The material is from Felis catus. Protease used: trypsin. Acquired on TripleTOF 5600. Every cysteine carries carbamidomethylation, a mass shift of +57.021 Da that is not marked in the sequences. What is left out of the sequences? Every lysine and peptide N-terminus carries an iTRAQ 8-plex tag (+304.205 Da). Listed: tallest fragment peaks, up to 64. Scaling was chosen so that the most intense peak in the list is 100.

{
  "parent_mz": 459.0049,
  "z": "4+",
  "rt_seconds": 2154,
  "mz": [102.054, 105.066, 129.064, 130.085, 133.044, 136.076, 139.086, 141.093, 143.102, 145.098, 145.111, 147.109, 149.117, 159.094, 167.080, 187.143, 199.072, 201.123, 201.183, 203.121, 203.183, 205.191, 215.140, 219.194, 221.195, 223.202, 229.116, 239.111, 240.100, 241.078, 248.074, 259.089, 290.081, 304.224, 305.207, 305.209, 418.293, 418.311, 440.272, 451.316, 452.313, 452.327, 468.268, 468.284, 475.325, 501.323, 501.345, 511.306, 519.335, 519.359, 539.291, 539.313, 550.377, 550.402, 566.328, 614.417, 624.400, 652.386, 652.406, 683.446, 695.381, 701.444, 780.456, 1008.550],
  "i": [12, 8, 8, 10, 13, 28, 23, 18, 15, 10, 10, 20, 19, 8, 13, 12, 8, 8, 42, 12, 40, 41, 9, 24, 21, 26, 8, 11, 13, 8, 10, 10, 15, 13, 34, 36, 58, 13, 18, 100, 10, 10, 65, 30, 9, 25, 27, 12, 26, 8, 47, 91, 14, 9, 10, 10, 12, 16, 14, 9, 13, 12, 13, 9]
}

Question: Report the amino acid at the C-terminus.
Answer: The residue is lysine (K).

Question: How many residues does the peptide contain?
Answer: The peptide has 10 residues.

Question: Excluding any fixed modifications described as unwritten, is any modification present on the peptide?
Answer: No, none to report.

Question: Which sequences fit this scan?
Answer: YAIQQMVEDK
Estimated confidence: 99%

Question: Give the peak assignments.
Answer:
* 102.054 = E immonium
* 136.076 = Y immonium
* 440.272 = a1
* 451.316 = y1
* 468.268 = b1
* 539.313 = b2
* 624.400 = a3
* 652.406 = b3
* 695.381 = y3
* 780.456 = b4

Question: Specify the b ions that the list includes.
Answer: b1, b2, b3 and b4.